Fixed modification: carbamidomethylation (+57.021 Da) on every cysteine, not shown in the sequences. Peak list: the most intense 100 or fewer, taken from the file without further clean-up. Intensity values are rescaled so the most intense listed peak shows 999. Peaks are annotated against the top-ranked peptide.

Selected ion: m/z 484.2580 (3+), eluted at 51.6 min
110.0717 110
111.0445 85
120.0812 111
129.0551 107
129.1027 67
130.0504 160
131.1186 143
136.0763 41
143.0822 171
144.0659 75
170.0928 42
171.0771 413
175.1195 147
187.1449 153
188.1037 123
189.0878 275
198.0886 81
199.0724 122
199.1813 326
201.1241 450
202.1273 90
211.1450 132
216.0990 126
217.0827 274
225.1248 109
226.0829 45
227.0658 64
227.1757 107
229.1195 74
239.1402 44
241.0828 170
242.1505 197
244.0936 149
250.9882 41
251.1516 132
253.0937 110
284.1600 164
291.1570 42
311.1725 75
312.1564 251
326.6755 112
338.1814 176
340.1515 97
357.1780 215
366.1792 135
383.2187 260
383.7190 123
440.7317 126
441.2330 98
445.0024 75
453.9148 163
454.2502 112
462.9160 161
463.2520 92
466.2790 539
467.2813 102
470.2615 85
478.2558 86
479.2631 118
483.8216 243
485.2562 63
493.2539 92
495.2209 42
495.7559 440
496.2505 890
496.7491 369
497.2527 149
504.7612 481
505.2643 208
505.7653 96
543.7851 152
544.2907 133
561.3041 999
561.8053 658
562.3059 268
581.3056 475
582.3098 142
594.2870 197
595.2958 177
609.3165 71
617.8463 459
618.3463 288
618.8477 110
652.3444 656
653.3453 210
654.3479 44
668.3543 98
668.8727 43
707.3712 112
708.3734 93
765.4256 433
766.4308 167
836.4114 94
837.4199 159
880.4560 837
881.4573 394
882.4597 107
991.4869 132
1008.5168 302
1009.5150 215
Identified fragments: 175.1195 [y1] | 338.1814 [y2] | 466.2790 [y3] | 581.3056 [y4] | 291.1570 [y4++] | 652.3444 [y5] | 326.6755 [y5++] | 765.4256 [y6] | 383.2187 [y6++] | 880.4560 [y7] | 440.7317 [y7++] | 1008.5168 [y8] | 504.7612 [y8++] | 561.3041 [y9++] | 617.8463 [y10++] | 217.0827 [b2] | 991.4869 [y8-NH3] | 495.7559 [y8-H2O++] | 496.2505 [y8-NH3++] | 199.0724 [b2-H2O] | 312.1564 [b3-H2O] | 189.0878 [a2] | 478.2558 [precursor-H2O+++] | 199.1813 [int. LL-CO] | 201.1241 [int. DL-CO] | 216.0990 [int. QD-CO] | 227.1757 [int. LL] | 229.1195 [int. DL] | 242.1505 [int. LQ] | 244.0936 [int. QD] | 357.1780 [int. LQD] | 470.2615 [int. LLQD] | 136.0763 [immonium Y] | 202.1273 [int. DL-CO isotope] | 383.7190 [y6++ isotope] | 441.2330 [y7++ isotope] | 467.2813 [y3 isotope] | 496.7491 [y8-NH3++ isotope] | 497.2527 [y8-NH3++ 2nd isotope] | 505.2643 [y8++ isotope] | 505.7653 [y8++ 2nd isotope] | 561.8053 [y9++ isotope] | 562.3059 [y9++ 2nd isotope] | 582.3098 [y4 isotope] | 618.3463 [y10++ isotope] | 618.8477 [y10++ 2nd isotope] | 653.3453 [y5 isotope] | 654.3479 [y5 2nd isotope] | 766.4308 [y6 isotope] | 881.4573 [y7 isotope] | 882.4597 [y7 2nd isotope] | 1009.5150 [y8 isotope]
Sequence: N(deam)TLLQDLADKYR, high, 99%
Modifications: deamidation on N1
Molecular formula: C63H103N17O22
Calculated monoisotopic mass: 1449.7464 Da
Species: Homo sapiens
Observed mass: 1449.752 Da
Stretches of unproven order: N1-T2

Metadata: This sample is of Homo sapiens origin. Digestion: trypsin. The spectra were recorded with HCD fragmentation.